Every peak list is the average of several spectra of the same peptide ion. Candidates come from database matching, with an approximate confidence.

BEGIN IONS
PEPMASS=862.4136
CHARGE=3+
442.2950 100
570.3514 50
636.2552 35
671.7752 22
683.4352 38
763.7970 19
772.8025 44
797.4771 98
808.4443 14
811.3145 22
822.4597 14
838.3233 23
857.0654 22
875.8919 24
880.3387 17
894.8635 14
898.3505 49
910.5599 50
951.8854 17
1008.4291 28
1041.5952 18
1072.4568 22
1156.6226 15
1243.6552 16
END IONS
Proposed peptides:
1. KYDMDASSPFEASDMLNLQPVVK (confidence 99%)
Peak labels:
442.2950	y4
570.3514	y5
683.4352	y6
797.4771	y7
910.5599	y8
1041.5952	y9
1156.6226	y10
1243.6552	y11
811.3145	b7
898.3505	b8
636.2552	b11²⁺
671.7752	b12²⁺
772.8025	b14²⁺
838.3233	b15²⁺
894.8635	b16²⁺
951.8854	b17²⁺
1008.4291	b18²⁺
1072.4568	b19²⁺
880.3387	b8-H2O
763.7970	b14-H2O²⁺

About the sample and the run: The biological material was derived from Zea mays. The experiment used CID for fragmentation.